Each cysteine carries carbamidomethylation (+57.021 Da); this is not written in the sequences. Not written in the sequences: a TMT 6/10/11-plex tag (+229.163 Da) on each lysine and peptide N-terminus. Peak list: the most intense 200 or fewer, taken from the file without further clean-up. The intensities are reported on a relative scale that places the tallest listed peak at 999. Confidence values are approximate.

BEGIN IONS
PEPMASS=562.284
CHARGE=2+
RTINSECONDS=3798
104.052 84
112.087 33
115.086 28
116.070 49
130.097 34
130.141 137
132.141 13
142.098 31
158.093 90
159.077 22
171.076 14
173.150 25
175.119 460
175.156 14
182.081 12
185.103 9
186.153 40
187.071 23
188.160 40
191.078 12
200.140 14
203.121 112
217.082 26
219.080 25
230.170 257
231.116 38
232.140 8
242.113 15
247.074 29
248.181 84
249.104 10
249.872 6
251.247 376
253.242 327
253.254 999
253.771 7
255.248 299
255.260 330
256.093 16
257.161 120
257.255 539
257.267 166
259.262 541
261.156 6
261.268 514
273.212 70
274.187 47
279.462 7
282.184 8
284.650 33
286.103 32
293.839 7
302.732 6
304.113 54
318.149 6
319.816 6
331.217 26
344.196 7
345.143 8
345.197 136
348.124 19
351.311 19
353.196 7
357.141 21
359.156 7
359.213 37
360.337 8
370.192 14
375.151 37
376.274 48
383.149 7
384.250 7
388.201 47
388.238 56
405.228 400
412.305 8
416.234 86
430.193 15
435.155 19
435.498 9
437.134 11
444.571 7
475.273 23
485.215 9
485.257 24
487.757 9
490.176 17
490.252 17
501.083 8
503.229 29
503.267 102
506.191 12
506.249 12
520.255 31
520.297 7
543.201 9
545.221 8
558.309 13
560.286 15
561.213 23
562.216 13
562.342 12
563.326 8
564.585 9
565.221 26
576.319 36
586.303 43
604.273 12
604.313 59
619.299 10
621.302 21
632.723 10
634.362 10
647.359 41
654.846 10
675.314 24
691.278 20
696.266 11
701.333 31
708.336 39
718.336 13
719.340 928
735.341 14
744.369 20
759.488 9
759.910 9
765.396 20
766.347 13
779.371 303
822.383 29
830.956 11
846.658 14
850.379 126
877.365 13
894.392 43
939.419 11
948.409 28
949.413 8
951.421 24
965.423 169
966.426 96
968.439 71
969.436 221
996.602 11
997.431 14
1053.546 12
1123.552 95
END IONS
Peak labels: 175.119 y1; 274.187 y2; 405.228 y3; 520.255 y4; 621.302 y5; 708.336 y6; 779.371 y7; 345.197 b1; 416.234 b2; 503.267 b3; 604.313 b4; 719.340 b5; 850.379 b6; 158.093 y1-NH3; 257.161 y2-NH3; 388.201 y3-NH3; 503.229 y4-NH3; 604.273 y5-NH3; 485.257 b3-H2O; 586.303 b4-H2O; 701.333 b5-H2O; 388.238 a2; 475.273 a3; 576.319 a4; 822.383 a6; 286.103 internal-STD-H2O; 304.113 internal-STD; 348.124 internal-TDM; 375.151 internal-ASTD; 435.155 internal-STDM; 104.052 imm(M); 112.087 imm(R-NH3); 230.170 tag ion; 130.141 reporter
Match: DASTDMVR
Confidence in the match: very high
Intensity explained: 38%
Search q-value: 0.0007
Protein match: 26S proteasome regulatory subunit N2 (MGAL_10B036886, A0A8B6FQD5)

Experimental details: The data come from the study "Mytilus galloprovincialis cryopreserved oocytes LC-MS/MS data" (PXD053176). This sample is of Mytilus galloprovincialis origin. Proteins were subjected to digestion with trypsin. Instrument of acquisition: LTQ Orbitrap Elite.